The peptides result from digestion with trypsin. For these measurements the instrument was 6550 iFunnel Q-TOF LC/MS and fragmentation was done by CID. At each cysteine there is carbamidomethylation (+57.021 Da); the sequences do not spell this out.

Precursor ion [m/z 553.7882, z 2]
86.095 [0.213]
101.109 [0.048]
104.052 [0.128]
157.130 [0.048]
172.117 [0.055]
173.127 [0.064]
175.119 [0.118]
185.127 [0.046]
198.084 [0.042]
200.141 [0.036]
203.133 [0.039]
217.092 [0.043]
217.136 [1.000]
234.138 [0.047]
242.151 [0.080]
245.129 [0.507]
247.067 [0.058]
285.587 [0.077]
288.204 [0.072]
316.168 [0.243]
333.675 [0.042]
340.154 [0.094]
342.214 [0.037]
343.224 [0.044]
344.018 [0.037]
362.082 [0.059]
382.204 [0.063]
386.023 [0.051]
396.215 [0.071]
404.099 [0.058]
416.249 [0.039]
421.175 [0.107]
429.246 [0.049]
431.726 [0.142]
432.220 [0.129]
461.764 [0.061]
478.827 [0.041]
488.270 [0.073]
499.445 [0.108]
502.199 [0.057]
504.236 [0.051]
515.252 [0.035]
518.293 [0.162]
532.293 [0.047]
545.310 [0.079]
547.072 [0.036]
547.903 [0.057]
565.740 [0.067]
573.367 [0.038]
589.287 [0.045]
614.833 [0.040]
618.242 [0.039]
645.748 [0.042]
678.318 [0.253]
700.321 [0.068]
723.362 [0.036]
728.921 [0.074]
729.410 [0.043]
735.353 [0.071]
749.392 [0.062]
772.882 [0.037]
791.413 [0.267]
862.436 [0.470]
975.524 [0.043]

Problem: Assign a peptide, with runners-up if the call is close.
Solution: MIAICTELR
Estimated confidence: 99%

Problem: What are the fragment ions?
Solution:
* 175.119 = y1 +R
* 288.204 = y2 +L
* 518.293 = y4 +TE
* 678.318 = y5 +C
* 791.413 = y6 +I
* 396.215 = y6^2
* 862.436 = y7 +A
* 431.726 = y7^2
* 975.524 = y8 +I
* 488.270 = y8^2
* 245.129 = b2 +MI
* 316.168 = b3 +A
* 429.246 = b4 +I
* 589.287 = b5 +C
* 217.136 = a2
* 185.127 = IA internal
* 86.095 = L/I immonium
* 104.052 = M immonium

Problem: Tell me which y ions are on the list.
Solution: y1, y2, y4, y5, y6, y7 and y8.

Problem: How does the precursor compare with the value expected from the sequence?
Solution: The theoretical m/z is 553.7885, which gives an error of -0.5 ppm.